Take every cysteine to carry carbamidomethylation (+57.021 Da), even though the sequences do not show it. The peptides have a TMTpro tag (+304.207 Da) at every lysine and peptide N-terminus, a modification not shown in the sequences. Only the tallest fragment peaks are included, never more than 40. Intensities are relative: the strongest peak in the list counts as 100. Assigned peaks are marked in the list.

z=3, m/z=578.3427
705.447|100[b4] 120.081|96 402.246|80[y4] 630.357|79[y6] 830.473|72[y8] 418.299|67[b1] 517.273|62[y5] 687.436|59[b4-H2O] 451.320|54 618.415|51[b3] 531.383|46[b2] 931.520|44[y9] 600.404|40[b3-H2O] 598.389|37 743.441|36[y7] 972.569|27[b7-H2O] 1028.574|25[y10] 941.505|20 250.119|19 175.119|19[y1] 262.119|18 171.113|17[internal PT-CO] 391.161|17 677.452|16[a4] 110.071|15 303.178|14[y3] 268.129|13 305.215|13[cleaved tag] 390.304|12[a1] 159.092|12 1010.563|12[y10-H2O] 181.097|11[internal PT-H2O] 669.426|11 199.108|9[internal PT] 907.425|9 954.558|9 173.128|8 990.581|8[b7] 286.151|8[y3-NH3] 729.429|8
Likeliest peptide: LISSPTSLIDVGAR (confidence 0.99)
Molecular formula: C70[13C]7H134N18[15N]2O24
Error: +0.4 ppm
Share of listed intensity explained: 73%
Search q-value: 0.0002
Order taken from the database: G12-A13

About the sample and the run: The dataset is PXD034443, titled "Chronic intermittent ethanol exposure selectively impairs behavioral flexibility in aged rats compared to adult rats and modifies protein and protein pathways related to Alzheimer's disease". The sample is from Rattus norvegicus. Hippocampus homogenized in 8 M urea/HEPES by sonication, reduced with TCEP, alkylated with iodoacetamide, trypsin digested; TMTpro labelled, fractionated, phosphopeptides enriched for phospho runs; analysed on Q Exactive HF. Experimental condition: material: hippocampus; time: young adult (8 weeks old at start); tmt mix: ethanol gavage and water gavage rats; fraction: 13. The digesting enzyme was trypsin. Data acquired on Q Exactive HF.